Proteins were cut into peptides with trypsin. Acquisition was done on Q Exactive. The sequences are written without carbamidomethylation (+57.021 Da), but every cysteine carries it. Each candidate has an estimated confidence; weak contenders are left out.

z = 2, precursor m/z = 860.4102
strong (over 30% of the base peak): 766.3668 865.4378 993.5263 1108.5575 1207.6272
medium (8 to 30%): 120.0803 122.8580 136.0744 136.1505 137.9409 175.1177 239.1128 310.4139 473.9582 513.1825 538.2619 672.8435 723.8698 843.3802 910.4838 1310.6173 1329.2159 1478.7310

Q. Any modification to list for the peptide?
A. The answer is no.

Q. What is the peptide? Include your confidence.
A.
1. NCTHVDKVVEEAYR - 0.99

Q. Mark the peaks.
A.
y(1) +R 175.1177
y(4) +EAY 538.2619
y(6) +VE 766.3668
y(7) +V 865.4378
y(8) +K 993.5263
y(9) +D 1108.5575
y(10) +V 1207.6272
y(11)++ +H 672.8435
b(4) 513.1825
internal-TH 239.1128
imm. Y 136.0744

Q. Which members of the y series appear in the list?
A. y1, y4, y6, y7, y8, y9, y10 and y11.

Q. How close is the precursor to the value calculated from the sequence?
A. The error is +0.7 ppm relative to the theoretical m/z of 860.4096.